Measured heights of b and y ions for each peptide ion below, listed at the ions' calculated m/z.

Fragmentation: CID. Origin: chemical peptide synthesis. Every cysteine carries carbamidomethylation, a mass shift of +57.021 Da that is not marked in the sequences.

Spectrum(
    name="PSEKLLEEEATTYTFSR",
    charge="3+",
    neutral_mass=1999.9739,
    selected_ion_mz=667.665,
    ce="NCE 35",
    MZ=[205.113,262.151,278.160,314.135,334.703,337.169,399.224,409.219,438.217,442.230,463.745,473.735,510.267,528.266,538.256,555.314,563.785,602.778,614.309,668.398,673.330,723.841,746.364,774.378,780.383,796.888,797.440,844.430,875.426,926.483,946.463,952.468,1055.526,1075.505,1126.563,1204.548,1227.610,1328.658,1333.591],
    intensity=[2.5,14.0,2.7,14.2,2.2,8.6,7.3,36.5,12.4,14.8,15.7,6.6,74.4,24.1,35.0,44.3,64.8,38.3,100.0,1.1,71.6,15.0,27.9,91.5,9.6,15.7,44.7,20.8,69.0,15.7,25.7,12.4,18.7,12.2,25.2,4.2,2.3,0.8,0.4],
    annotation=["y_3 2+","y_2","b_5 2+","b_3","b_6 2+","y_5 2+","b_7 2+","y_3","y_7 2+","b_4","b_8 2+","y_8 2+","y_4","b_9 2+","y_9 2+","b_5","b_10 2+","y_10 2+","b_11 2+","b_6","y_5","y_12 2+","b_13 2+","y_6","y_13 2+","b_14 2+","b_7","y_14 2+","y_7","b_8","y_8","y_16 2+","b_9","y_9","b_10","y_10","b_11","b_12","y_11"]
)

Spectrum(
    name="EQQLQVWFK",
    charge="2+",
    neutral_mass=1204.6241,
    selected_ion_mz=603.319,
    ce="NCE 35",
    MZ=[258.108,290.168,294.181,354.197,386.167,474.769,480.261,499.251,538.798,579.329,627.310,707.388,726.378,820.472,912.457,948.530,1059.526,1076.589],
    intensity=[3.5,0.1,31.7,0.3,1.6,18.2,88.7,2.9,1.6,100.0,3.9,88.8,7.6,32.3,6.5,21.0,5.8,0.1],
    annotation=["b_2","y_4 2+","y_2","y_5 2+","b_3","y_7 2+","y_3","b_4","y_8 2+","y_4","b_5","y_5","b_6","y_6","b_7","y_7","b_8","y_8"]
)

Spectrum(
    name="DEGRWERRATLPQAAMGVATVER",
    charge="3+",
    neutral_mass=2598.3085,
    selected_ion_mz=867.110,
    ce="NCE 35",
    MZ=[245.077,252.642,288.161,302.098,304.162,366.206,387.164,403.230,458.199,465.215,467.245,504.278,543.265,566.793,575.315,578.784,615.319,629.308,644.279,671.861,674.383,685.850,722.385,731.405,734.376,773.321,798.406,835.954,862.445,869.443,914.005,929.422,933.482,934.963,963.474,978.526,1004.519,1013.008,1048.526,1071.565,1085.524,1099.050,1132.578,1148.584,1149.616,1156.561,1213.106,1229.631,1242.648,1257.608,1342.715,1370.692,1443.762,1514.800,1595.804,1666.841,1670.901,1925.940],
    intensity=[0.3,0.7,1.1,0.5,1.1,0.5,2.2,3.7,9.3,5.4,1.8,7.3,5.0,3.5,9.7,10.1,12.4,4.8,8.5,7.2,5.6,12.3,7.1,20.1,7.4,45.5,11.3,98.6,1.5,2.7,100.0,9.5,23.5,10.9,6.3,6.0,24.3,3.3,8.2,19.7,9.4,4.4,7.5,13.8,6.1,10.1,92.7,35.7,1.3,0.8,7.3,0.9,4.7,8.5,0.1,0.3,0.3,0.2],
    annotation=["b_2","y_4 2+","y_5 2+","b_3","y_2","y_7 2+","b_6 2+","y_3","b_4","b_7 2+","y_9 2+","y_4","b_8 2+","y_11 2+","y_5","b_9 2+","y_12 2+","b_10 2+","b_5","y_13 2+","y_6","b_11 2+","y_14 2+","y_7","b_12 2+","b_6","b_13 2+","y_16 2+","y_8","b_15 2+","y_17 2+","b_7","y_9","b_16 2+","b_17 2+","y_18 2+","y_10","b_18 2+","b_19 2+","y_19 2+","b_8","b_20 2+","y_11","b_21 2+","y_20 2+","b_9","b_22 2+","y_12","y_22 2+","b_10","y_13","b_11","y_14","y_15","b_13","b_14","y_16","b_17"]
)

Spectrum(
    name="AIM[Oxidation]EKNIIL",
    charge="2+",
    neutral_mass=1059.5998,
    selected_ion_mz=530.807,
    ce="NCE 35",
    MZ=[185.128,245.186,295.154,300.708,332.164,352.176,358.270,365.229,408.718,438.747,461.206,465.260,472.313,495.289,589.301,600.408,703.344,729.451,816.428,876.486,929.512],
    intensity=[3.8,18.4,0.4,0.9,4.9,0.6,1.0,1.4,34.4,30.6,3.7,100.0,2.4,3.1,3.4,3.8,3.7,10.6,74.5,16.9,16.0],
    annotation=["b_2","y_2","b_5 2+","y_5 2+","b_3","b_6 2+","y_3","y_6 2+","b_7 2+","y_7 2+","b_4","b_8 2+","y_4","y_8 2+","b_5","y_5","b_6","y_6","b_7","y_7","b_8"]
)

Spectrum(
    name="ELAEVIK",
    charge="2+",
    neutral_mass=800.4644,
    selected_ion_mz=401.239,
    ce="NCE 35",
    MZ=[147.113,243.134,260.197,280.176,314.171,336.718,359.265,443.214,488.308,542.282,559.345,655.366,672.429],
    intensity=[13.3,3.4,49.9,5.5,1.1,0.5,100.0,0.7,15.9,1.8,23.5,3.0,0.9],
    annotation=["y_1","b_2","y_2","y_5 2+","b_3","y_6 2+","y_3","b_4","y_4","b_5","y_5","b_6","y_6"]
)

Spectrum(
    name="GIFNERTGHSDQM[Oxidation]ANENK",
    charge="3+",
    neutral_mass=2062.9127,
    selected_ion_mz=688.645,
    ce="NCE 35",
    MZ=[261.156,288.143,318.181,359.188,390.198,409.711,425.690,432.224,438.222,483.203,504.241,506.752,526.719,550.268,561.267,575.278,595.249,607.781,623.759,671.810,674.283,717.368,722.314,745.328,752.334,780.847,816.855,818.416,837.868,850.372,873.877,875.437,902.389,947.411,959.411,965.399,1003.953,1012.496,1052.431,1099.528,1189.490,1214.555,1246.512,1342.613,1347.559,1489.649,1560.686,1632.703],
    intensity=[18.1,0.3,2.3,0.5,2.1,0.3,1.6,1.6,0.5,0.4,6.2,26.7,4.6,14.2,3.8,11.7,10.3,27.7,2.8,27.9,5.3,7.3,10.3,18.2,18.3,16.5,15.8,13.2,10.5,17.1,43.7,32.8,81.7,100.0,38.8,11.2,0.3,14.1,24.9,1.9,0.6,4.2,0.4,0.9,0.3,0.1,0.1,0.1],
    annotation=["y_2","y_5 2+","b_3","b_6 2+","y_3","b_7 2+","y_7 2+","b_4","b_8 2+","y_8 2+","y_4","b_9 2+","y_9 2+","b_10 2+","b_5","y_5","y_10 2+","b_11 2+","y_11 2+","b_12 2+","y_12 2+","b_6","y_6","b_13 2+","y_13 2+","b_14 2+","y_14 2+","b_7","b_15 2+","y_7","y_15 2+","b_8","b_16 2+","y_16 2+","b_17 2+","y_8","y_17 2+","b_9","y_9","b_10","y_10","b_11","y_11","b_12","y_12","b_13","b_14","y_14"]
)

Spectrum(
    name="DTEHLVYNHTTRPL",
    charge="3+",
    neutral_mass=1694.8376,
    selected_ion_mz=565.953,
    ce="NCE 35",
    MZ=[217.082,229.155,242.095,294.179,346.124,348.172,362.709,385.256,419.730,429.703,483.183,486.303,501.262,550.796,555.254,587.351,596.267,605.778,607.338,656.302,675.867,695.336,724.410,734.352,740.389,782.879,790.913,838.453,858.399,972.442,1001.516,1100.585,1213.669],
    intensity=[8.0,11.2,2.3,0.6,2.7,5.1,20.7,11.8,16.4,4.9,41.3,91.0,89.5,59.1,75.8,100.0,30.1,29.6,85.3,4.8,99.8,36.1,26.1,17.5,40.5,24.7,8.1,4.5,15.6,22.7,5.4,2.1,0.2],
    annotation=["b_2","y_2","b_4 2+","y_5 2+","b_3","b_6 2+","y_6 2+","y_3","y_7 2+","b_7 2+","b_4","y_4","y_8 2+","y_9 2+","b_9 2+","y_5","b_5","b_10 2+","y_10 2+","b_11 2+","y_11 2+","b_6","y_6","b_12 2+","y_12 2+","b_13 2+","y_13 2+","y_7","b_7","b_8","y_8","y_9","y_10"]
)

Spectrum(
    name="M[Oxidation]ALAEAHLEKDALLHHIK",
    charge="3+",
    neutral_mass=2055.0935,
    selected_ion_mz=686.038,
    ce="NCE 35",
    MZ=[199.132,219.080,260.197,267.661,324.203,332.164,370.673,380.745,397.256,403.201,416.264,427.215,532.244,534.315,537.825,602.346,603.281,613.298,647.399,658.888,727.417,740.340,760.483,761.900,762.936,827.457,830.430,831.520,853.424,862.976,898.959,919.518,946.547,955.501,982.466,1074.642,1110.561,1203.684,1225.588,1296.625,1316.769],
    intensity=[0.5,8.2,4.6,2.5,1.7,13.9,2.0,1.7,4.0,3.2,7.2,3.0,2.9,11.7,11.4,3.7,4.0,11.5,16.8,51.1,7.2,7.8,5.3,5.6,21.6,30.9,8.0,10.6,9.5,100.0,3.5,77.8,17.2,32.4,12.1,1.1,2.8,0.8,4.0,0.5,0.4],
    annotation=["y_3 2+","b_2","y_2","y_4 2+","y_5 2+","b_3","b_7 2+","y_6 2+","y_3","b_4","y_7 2+","b_8 2+","b_5","y_4","y_9 2+","y_10 2+","b_6","b_11 2+","y_5","y_11 2+","y_12 2+","b_7","y_6","b_14 2+","y_13 2+","y_14 2+","b_15 2+","y_7","b_8","y_15 2+","b_16 2+","y_16 2+","y_8","b_17 2+","b_9","y_9","b_10","y_10","b_11","b_12","y_11"]
)